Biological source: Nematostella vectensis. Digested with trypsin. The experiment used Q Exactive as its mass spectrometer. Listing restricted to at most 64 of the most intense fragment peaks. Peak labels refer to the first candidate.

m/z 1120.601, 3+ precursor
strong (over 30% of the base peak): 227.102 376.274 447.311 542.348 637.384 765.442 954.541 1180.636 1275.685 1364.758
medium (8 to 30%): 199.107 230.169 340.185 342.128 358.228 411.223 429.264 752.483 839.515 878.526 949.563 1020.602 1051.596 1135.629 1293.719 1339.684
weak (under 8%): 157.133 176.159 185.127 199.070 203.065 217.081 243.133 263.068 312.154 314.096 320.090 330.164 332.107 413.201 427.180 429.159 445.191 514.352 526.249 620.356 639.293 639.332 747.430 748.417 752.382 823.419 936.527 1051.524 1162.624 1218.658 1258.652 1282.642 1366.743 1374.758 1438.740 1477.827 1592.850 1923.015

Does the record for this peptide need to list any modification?
Yes. Mods: a TMT 6/10/11-plex tag on the N-terminus, oxidation on M19, oxidation to kynurenine on W25 and a TMT 6/10/11-plex tag on K27.

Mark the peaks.
376.274 y1 +K[+229.1629]
447.311 y2 +A
637.384 y3 +W[+3.9949]
765.442 y4 +Q
878.526 y5 +L
949.563 y6 +A
1020.602 y7 +A
1135.629 y8 +D
1339.684 y10 +GM[+15.9949]
1438.740 y11 +V
358.228 b1 +[+229.1629]-Q
429.264 b2 +A
542.348 b3 +L
752.483 b5 +PL
839.515 b6 +S
954.541 b7 +D
1051.596 b8 +P
1180.636 b9 +E
1293.719 b10 +L
1364.758 b11 +A
1477.827 b12 +L
620.356 y3-NH3
747.430 y4-H2O
748.417 y4-NH3
1218.658 y9-CH4SO
1275.685 y10-CH4SO
1374.758 y11-CH4SO
936.527 b7-H2O
1162.624 b9-H2O
514.352 a3
157.133 int AL-CO
185.127 int AL
199.070 int SE-H2O
199.107 int PE-CO
203.065 int SD
217.081 int SE
227.102 int PE
243.133 int EL
263.068 int M[+15.9949]D
312.154 int SEL-H2O
314.096 int DSE-H2O
320.090 int GM[+15.9949]D
330.164 int SEL
332.107 int DSE
340.185 int PEL
342.128 int DPE
411.223 int PELA
413.201 int PLSD
429.159 int SDPE
445.191 int LDSE
639.293 int PLSDPE
639.332 int PELALD
230.169 intact tag

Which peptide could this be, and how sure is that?
[+229.1629]-QALPLSDPELALDSELVGM[+15.9949]DAALQW[+3.9949]AK[+229.1629] (high)

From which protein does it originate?
Peptidase metallopeptidase domain-containing protein (NEMVEDRAFT_v1g32224, A7RJ23), residues 385 to 411.

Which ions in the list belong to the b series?
b1, b2, b3, b5, b6, b7, b8, b9, b10, b11 and b12.